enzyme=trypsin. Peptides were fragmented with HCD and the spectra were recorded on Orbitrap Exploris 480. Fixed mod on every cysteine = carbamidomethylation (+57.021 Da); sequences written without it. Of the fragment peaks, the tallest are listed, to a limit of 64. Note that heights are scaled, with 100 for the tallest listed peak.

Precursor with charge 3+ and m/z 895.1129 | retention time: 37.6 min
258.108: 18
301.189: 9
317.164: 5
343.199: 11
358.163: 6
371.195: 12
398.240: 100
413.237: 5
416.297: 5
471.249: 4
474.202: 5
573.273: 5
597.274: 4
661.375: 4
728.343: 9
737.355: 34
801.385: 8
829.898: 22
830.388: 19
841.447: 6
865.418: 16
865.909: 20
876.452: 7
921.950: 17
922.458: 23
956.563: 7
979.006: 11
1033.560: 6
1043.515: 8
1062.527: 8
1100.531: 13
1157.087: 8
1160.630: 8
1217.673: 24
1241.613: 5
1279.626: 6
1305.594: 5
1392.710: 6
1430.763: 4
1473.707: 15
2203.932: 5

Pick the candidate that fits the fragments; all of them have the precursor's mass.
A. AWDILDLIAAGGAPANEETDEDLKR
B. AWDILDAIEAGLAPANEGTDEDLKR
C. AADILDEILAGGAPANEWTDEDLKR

(C)
Matched b and y ions per candidate: 3 for A, 3 for B and 16 for C.

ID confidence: firm, 99%
Ions assigned:
| m/z | ion |
|---|---|
| 258.108 | b3 |
| 343.199 | a4 |
| 358.163 | int LDE |
| 371.195 | b4 |
| 416.297 | y3 |
| 471.249 | int ILDE |
| 728.343 | b7 |
| 737.355 | y12²⁺ |
| 801.385 | y14²⁺ |
| 829.898 | y15²⁺ |
| 841.447 | b8 |
| 865.418 | y16²⁺ |
| 876.452 | y7 |
| 921.950 | y17²⁺ |
| 922.458 | y17²⁺ iso1 |
| 1062.527 | y8 |
| 1100.531 | y20²⁺ |
| 1157.087 | y21²⁺ |
| 1305.594 | y10 |
| 1473.707 | y12 |